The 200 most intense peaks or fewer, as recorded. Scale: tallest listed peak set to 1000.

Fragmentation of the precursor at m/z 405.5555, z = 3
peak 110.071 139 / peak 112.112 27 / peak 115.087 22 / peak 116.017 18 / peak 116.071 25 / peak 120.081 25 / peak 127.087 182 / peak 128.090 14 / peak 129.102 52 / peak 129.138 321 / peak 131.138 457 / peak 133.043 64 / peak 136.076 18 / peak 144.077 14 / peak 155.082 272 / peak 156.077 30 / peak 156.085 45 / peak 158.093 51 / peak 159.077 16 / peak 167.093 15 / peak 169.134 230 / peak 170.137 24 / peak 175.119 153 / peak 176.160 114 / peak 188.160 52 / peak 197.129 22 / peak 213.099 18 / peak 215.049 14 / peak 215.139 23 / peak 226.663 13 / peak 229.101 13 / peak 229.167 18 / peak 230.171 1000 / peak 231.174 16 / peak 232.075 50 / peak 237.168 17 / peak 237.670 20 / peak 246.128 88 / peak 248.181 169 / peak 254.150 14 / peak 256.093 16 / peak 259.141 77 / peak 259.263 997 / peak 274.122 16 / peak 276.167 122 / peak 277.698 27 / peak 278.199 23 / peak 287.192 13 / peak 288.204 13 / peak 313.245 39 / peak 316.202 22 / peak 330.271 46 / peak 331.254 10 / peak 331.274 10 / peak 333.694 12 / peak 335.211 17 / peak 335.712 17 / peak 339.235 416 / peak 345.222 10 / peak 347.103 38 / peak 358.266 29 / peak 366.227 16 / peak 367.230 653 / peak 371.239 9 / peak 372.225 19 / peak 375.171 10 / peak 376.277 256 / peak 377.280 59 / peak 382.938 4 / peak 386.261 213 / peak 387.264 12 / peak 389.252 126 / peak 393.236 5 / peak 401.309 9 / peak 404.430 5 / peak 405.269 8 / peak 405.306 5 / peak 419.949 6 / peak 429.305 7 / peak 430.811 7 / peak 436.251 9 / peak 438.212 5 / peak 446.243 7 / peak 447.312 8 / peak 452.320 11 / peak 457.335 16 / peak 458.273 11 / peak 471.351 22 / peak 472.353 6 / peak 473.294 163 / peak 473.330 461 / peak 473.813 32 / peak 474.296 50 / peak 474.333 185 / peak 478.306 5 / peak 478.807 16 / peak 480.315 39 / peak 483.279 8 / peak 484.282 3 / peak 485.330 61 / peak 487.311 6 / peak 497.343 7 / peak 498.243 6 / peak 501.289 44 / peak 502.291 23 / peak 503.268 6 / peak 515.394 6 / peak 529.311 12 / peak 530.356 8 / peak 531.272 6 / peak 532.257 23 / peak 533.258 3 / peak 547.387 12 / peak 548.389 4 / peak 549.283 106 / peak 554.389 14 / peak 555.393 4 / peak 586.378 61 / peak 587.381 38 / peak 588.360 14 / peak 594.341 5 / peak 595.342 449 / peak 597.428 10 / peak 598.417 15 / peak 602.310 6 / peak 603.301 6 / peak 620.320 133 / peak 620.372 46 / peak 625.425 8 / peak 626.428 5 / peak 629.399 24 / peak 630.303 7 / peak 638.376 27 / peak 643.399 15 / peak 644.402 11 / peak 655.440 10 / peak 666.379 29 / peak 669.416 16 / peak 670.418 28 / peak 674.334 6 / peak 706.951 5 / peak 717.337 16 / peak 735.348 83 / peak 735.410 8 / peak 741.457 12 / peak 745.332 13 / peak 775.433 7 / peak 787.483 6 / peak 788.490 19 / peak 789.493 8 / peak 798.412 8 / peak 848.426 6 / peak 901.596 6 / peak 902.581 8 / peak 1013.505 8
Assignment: (tmt)-HLDAC(cam)ITR
Certainty: 99%
Lower-ranked matches: none in contention
Calculated monoisotopic mass: 1213.6440 Da
Mass error: +0.5 ppm
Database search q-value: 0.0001
From protein: PTS system glucose-specific EIICBA component (ptsG, P20166)
Residues the ladder does not order: none
Fragment matches: 110.071: imm. H; 129.138: tag reporter; 131.138: tag reporter; 133.043: imm. C(cam); 158.093: y1-NH3; 175.119: y1; 230.171: whole tag; 231.174: whole tag isotope; 259.141: y2-NH3; 276.167: y2; 333.694: b4++; 339.235: a1; 347.103: int(DAC(cam)); 367.230: b1; 371.239: y3-H2O; 372.225: y3-NH3; 375.171: int(C(cam)IT); 389.252: y3; 452.320: a2; 480.315: b2; 531.272: y4-H2O; 532.257: y4-NH3; 533.258: y4-NH3 isotope; 549.283: y4; 595.342: b3; 602.310: y5-H2O; 620.320: y5; 666.379: b4; 717.337: y6-H2O; 735.348: y6; 848.426: y7

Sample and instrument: Species sampled: Bacillus subtilis PY79. Conditions of this sample: strain: PY79; material: mature spores; extract: high pH reversed-phase peptide fraction; fraction: 4. enzyme=trypsin. Which instrument? Orbitrap Fusion.